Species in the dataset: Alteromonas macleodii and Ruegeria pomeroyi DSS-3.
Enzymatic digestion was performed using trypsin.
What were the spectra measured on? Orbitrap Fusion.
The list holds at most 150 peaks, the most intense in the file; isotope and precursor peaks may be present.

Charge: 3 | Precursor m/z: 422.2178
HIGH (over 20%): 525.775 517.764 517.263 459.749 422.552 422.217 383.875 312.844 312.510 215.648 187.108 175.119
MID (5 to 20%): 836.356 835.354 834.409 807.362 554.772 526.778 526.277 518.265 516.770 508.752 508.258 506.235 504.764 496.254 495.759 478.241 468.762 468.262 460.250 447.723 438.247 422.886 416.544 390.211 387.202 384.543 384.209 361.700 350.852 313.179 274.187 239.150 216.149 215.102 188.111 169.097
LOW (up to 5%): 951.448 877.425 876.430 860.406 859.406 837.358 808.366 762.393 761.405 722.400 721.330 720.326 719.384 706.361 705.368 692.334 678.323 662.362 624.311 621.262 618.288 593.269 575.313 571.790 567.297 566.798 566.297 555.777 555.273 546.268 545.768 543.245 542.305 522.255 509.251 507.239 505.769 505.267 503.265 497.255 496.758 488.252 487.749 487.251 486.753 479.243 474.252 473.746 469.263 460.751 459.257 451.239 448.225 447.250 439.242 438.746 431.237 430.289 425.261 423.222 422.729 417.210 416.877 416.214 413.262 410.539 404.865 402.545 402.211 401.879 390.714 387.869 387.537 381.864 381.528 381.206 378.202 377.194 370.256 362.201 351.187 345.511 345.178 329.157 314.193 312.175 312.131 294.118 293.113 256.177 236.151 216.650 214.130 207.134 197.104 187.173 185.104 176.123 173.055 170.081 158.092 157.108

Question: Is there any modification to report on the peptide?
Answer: Negative.

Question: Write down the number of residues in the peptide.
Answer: It has 10 residues.

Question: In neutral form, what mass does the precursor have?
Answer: Take the m/z, subtract 1.00728, multiply what remains by 3, and you get 1263.632 Da.

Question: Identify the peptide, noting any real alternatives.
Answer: DVDGRYEVRR
P(correct): 98%

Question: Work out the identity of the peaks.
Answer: 187.11: a2 | 215.65: y3²⁺ | 422.22: precursor³⁺ | 312.51: y7³⁺ | 517.26: y8-NH3²⁺ | 422.55: precursor³⁺ 13C | 175.12: y1 | 459.75: y7-NH3²⁺ | 383.88: y9³⁺ | 312.84: y7³⁺ 13C | 517.76: y8-NH3²⁺ 13C | 525.78: y8²⁺ | 422.89: precursor³⁺ 13C2 | 384.21: y9³⁺ 13C | 216.15: y3²⁺ 13C | 516.77: y8-H2O²⁺ | 460.25: y7-NH3²⁺ 13C | 526.28: y8²⁺ 13C | 468.26: y7²⁺ | 835.35: b7 | 506.24: GRYE internal | 313.18: y7³⁺ 13C2 | 807.36: a7 | 518.27: y8-NH3²⁺ 13C2 | 215.10: b2 | 468.76: y7²⁺ 13C | 188.11: a2 13C | 361.70: y5²⁺ | 416.54: precursor-NH3³⁺ | 350.85: y8³⁺ | 384.54: y9³⁺ 13C2 | 836.36: b7 13C | 526.78: y8²⁺ 13C2 | 314.19: y2-NH3 | 566.80: y9-NH3²⁺ | 207.13: y3-NH3²⁺ | 705.37: y5-NH3 | 808.37: a7 13C | 413.26: y3-NH3 | 459.26: y7-H2O²⁺ | 460.75: y7-NH3²⁺ 13C2 | 158.09: y1-NH3 | 351.19: y8³⁺ 13C | 423.22: precursor³⁺ 13C3 | 157.11: y1-H2O | 542.31: y4-NH3 | 416.88: precursor-NH3³⁺ 13C | 507.24: GRYE internal 13C | 545.77: b9²⁺ | 176.12: y1 13C | 416.21: precursor-H2O³⁺ | 329.16: DGR internal | 567.30: y9-NH3²⁺ 13C | 214.13: GR internal | 256.18: VR internal | 469.26: y7²⁺ 13C2 | 430.29: y3 | 546.27: b9²⁺ 13C | 216.65: y3²⁺ 13C2 | 362.20: y5²⁺ 13C | 837.36: b7 13C2 | 293.11: YE internal | 417.21: precursor-NH3³⁺ 13C2 | 173.06: DG internal | 575.31: y9²⁺ | 722.40: y5 | 431.24: y6-NH3²⁺ | 377.19: GRY internal